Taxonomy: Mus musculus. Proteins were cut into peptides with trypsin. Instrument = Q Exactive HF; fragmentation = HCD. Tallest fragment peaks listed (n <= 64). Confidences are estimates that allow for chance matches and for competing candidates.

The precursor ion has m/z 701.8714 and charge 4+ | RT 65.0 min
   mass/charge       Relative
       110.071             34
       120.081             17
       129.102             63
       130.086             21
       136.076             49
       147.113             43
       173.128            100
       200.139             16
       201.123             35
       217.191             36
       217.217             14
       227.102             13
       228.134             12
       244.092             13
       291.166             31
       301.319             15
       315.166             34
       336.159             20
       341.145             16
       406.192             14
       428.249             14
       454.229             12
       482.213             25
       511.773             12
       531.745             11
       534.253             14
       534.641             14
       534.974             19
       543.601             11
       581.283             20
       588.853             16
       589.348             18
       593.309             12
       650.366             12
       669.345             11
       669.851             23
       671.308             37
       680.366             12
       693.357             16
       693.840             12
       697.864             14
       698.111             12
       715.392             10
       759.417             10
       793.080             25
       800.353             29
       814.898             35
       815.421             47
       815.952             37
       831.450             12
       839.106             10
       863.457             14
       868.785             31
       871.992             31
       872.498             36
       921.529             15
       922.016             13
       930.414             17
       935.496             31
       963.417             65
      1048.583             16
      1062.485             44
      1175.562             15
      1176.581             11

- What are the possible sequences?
  SLNIVHRDIKPENLLVYEHQDGSK
P(correct): 0.99

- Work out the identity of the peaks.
  147.113 = y1 | 291.166 = y3 | 406.192 = y4 | 534.253 = y5 | 671.308 = y6 | 336.159 = y6²⁺ | 800.353 = y7 | 963.417 = y8 | 482.213 = y8²⁺ | 1062.485 = y9 | 531.745 = y9²⁺ | 1175.562 = y10 | 814.898 = y14²⁺ | 543.601 = y14³⁺ | 793.080 = y20³⁺ | 868.785 = y22³⁺ | 201.123 = b2 | 315.166 = b3 | 428.249 = b4 | 935.496 = b8 | 1048.583 = b9 | 588.853 = b10²⁺ | 871.992 = b15²⁺ | 921.529 = b16²⁺ | 129.102 = y1-H2O | 130.086 = y1-NH3 | 173.128 = a2 | 200.139 = internal LN-CO | 227.102 = internal PE | 228.134 = internal LN | 244.092 = internal EN | 341.145 = internal PEN | 454.229 = internal PENL | 110.071 = Imm-H | 136.076 = Imm-Y | 872.498 = b15²⁺ isotope

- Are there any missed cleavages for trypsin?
  1 (after R7).

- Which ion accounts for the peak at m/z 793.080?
  What appears at m/z 793.080 is y20³⁺, namely the last 20 residues (VHRDIKPENLLVYEHQDGSK), charge 3+.

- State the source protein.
  Serine/threonine-protein kinase DCLK1 (Dclk1, Q9JLM8), residues 520 to 543.